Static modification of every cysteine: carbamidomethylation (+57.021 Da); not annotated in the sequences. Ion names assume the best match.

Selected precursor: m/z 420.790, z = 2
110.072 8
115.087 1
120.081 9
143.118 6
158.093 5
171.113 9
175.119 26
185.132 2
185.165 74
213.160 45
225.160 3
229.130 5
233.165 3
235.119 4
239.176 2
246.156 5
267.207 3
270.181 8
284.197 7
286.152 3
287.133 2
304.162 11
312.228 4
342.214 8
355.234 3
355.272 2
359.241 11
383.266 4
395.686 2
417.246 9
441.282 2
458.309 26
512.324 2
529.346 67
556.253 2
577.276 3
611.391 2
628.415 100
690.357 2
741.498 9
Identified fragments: 175.119 -> y1, 246.156 -> y2, 359.241 -> y3, 458.309 -> y4, 529.346 -> y5, 628.415 -> y6, 741.498 -> y7, 213.160 -> b2, 312.228 -> b3, 383.266 -> b4, 158.093 -> y1-NH3, 229.130 -> y2-NH3, 342.214 -> y3-NH3, 441.282 -> y4-NH3, 512.324 -> y5-NH3, 611.391 -> y6-NH3, 185.165 -> a2, 355.272 -> a4, 143.118 -> int. VA-CO, 171.113 -> int. VA, 270.181 -> int. VAV, 284.197 -> int. LVA, 355.234 -> int. AVLA
Peptide call: VLVAVLAR
Match confidence: highly likely, 90%
Formula: C39H73N11O9 | Theoretical neutral mass: 839.5593 Da | Share of listed intensity explained: 86% | Cleavages seen: 7 of 7 | Species: Homo sapiens | Residues whose order the peaks leave open: none

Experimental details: This one is from Homo sapiens. For these spectra the fragmentation method was HCD.